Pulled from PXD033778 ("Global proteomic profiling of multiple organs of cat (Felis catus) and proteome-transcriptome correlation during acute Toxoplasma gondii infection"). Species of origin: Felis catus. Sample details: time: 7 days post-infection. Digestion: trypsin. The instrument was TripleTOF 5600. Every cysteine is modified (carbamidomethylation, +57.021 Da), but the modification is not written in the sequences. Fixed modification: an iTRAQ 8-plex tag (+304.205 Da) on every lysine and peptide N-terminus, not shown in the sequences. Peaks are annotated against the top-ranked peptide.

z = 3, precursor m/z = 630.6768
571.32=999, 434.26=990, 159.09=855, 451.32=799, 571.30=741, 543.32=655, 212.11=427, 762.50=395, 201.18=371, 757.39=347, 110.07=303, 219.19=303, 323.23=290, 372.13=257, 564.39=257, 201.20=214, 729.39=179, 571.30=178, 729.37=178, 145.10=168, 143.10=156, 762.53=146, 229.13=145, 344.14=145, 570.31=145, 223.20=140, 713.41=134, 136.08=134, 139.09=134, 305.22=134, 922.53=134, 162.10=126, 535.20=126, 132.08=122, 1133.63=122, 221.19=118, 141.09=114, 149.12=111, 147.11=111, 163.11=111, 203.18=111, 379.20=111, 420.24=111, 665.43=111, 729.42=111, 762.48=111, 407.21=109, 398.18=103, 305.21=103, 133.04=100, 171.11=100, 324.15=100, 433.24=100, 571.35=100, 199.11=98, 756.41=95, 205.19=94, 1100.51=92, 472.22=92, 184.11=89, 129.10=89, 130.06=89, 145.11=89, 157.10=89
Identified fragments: 110.07 -> H immonium; 133.04 -> C(cam) immonium; 159.09 -> W immonium; 184.11 -> int(PN-CO); 212.11 -> int(PN); 372.13 -> int(PNC); 379.20 -> b3++; 434.26 -> b1+; 451.32 -> y1+; 472.22 -> int(CPTI); 543.32 -> a2+; 571.32 -> b2+; 729.39 -> a3+; 757.39 -> b3+; 762.50 -> y4+; 922.53 -> y5+; 1133.63 -> y7+
Proposed peptide: EHWPNCPTIK
Confidence: secure
Modifications: only the fixed ones | Chemical formula: C71[13C]14H132N22[15N]2O22S | Calculated mass: 1889.0079 Da | Matched intensity: 49% | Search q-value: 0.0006 | Protein match: Cathepsin B (CTSB, A0ABI7WT34) | Protein positions: 88-97 | Organism: Felis catus | Order not fixed by the main ion series: P4-N5, P7-I9